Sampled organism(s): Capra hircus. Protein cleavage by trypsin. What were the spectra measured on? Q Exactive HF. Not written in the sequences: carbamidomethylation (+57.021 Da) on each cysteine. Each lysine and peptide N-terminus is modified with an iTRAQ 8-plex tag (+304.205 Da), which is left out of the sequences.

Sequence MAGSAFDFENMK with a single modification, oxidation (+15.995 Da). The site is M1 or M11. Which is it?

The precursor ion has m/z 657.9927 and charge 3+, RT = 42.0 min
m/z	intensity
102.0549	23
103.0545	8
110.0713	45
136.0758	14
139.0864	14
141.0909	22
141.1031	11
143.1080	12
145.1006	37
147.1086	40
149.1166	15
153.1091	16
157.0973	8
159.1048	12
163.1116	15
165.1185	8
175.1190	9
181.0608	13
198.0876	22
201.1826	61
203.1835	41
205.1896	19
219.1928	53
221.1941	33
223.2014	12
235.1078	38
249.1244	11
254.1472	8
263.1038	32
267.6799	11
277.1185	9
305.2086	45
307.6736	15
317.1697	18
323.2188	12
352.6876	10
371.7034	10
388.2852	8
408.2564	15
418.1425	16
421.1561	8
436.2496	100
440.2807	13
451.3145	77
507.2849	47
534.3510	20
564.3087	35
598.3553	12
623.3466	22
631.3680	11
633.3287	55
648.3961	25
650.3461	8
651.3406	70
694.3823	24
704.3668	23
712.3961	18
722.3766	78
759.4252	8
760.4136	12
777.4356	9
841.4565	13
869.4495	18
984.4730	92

b1 at 436.2496, b5 at 722.3766 and b7 at 984.4730: consistent with M11, not with M1. The site is M11: MAGSAFDFENM[+15.9949]K.

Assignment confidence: 99%
Identified fragments: 451.31 y1; 598.36 y2; 712.40 y3; 436.25 b1; 507.28 b2; 564.31 b3; 651.34 b4; 722.38 b5; 869.45 b6; 984.47 b7; 534.35 y2-CH4SO; 648.40 y3-CH4SO; 694.38 y3-H2O; 777.44 y4-CH4SO; 633.33 b4-H2O; 704.37 b5-H2O; 408.26 a1; 623.35 a4; 102.05 imm E; 305.21 intact tag